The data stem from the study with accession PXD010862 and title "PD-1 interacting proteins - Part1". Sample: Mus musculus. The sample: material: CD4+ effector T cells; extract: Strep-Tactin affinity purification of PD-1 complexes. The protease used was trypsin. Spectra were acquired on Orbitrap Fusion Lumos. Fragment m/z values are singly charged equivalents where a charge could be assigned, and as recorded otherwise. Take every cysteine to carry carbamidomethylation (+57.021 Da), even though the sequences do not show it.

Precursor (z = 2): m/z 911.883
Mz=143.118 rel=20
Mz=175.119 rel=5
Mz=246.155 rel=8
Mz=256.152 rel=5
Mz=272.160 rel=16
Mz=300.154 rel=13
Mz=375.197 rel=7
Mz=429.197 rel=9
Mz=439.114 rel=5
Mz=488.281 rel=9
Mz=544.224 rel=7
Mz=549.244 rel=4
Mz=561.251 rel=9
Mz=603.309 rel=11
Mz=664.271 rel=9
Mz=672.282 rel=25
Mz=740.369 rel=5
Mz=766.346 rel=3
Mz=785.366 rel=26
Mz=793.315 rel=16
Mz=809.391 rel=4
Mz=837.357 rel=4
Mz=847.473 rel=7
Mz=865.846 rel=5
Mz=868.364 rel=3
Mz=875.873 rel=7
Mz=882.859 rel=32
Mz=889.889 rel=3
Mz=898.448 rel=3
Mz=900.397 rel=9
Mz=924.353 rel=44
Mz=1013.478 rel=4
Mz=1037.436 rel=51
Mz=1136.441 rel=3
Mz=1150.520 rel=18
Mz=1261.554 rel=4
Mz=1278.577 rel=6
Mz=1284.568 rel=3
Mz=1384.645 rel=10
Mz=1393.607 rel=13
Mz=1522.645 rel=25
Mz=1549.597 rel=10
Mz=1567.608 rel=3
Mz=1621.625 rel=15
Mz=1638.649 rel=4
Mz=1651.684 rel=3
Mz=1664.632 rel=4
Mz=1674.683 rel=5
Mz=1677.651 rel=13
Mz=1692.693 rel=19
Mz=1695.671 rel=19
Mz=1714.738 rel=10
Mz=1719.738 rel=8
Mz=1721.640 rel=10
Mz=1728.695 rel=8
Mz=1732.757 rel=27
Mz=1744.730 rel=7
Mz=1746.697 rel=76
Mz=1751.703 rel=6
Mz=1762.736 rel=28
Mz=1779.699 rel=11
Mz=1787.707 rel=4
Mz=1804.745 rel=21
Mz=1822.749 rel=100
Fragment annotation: no assignments
Proposed peptides: unidentified